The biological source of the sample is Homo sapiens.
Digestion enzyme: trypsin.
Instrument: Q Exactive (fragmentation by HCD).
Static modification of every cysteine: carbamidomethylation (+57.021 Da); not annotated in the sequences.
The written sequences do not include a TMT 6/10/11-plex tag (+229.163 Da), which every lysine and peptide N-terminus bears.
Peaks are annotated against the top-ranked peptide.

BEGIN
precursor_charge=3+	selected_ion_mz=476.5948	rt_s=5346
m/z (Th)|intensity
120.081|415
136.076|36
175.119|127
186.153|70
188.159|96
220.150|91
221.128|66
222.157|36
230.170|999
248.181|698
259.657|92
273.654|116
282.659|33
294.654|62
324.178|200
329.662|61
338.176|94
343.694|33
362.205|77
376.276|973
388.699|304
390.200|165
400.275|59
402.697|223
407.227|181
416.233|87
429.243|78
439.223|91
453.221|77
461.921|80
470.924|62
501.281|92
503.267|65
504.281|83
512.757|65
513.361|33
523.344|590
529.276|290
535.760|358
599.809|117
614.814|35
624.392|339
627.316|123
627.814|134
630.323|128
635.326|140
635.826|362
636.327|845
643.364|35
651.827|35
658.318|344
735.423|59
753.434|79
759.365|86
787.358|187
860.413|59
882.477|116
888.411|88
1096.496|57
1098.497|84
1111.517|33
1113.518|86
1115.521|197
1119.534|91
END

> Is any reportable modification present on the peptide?
Negative.

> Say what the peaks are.
whole tag at 230.17, y1 at 376.28, y2 at 523.34, imm F at 120.08, b3-NH3 at 658.32, y3 at 624.39, b2-NH3 at 529.28, b4++ at 402.70, b4-NH3 at 787.36, b1 at 390.20, y5 at 882.48, b2++ at 273.65, b3++ at 338.18, b5-NH3 at 888.41, y4 at 753.43, b5++ at 453.22, a1 at 362.21, p-NH3+++ at 470.92, b3-NH3++ at 329.66, y4-H2O at 735.42

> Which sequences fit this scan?
#1 CREETFK: 99%